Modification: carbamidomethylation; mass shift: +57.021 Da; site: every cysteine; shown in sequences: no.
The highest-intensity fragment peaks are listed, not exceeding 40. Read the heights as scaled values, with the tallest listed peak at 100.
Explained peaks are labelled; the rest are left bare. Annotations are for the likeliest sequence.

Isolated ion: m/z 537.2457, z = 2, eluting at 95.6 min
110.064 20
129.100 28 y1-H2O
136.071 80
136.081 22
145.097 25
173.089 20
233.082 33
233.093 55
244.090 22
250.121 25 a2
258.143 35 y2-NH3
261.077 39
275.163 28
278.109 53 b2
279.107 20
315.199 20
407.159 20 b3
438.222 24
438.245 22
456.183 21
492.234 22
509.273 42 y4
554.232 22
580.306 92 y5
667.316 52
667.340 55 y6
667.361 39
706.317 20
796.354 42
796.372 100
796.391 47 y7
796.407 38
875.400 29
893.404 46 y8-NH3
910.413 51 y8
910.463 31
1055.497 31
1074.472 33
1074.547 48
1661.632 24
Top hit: YNESAAYQK, probability 0.99
Mods: none | Mass error: -5.3 ppm | Intensity explained: 33% | Bonds covered: 5 of 8 | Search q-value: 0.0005 | Protein: 36 kDa antigen (HP_1488, P94851) | Taxon: Helicobacter pylori

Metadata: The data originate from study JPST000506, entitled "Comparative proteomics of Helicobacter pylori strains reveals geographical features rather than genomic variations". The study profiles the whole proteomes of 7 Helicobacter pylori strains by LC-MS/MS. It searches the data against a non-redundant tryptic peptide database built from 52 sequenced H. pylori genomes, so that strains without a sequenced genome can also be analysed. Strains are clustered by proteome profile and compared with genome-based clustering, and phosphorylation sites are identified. Experimental condition: organism: Helicobacter pylori. The protease here was trypsin.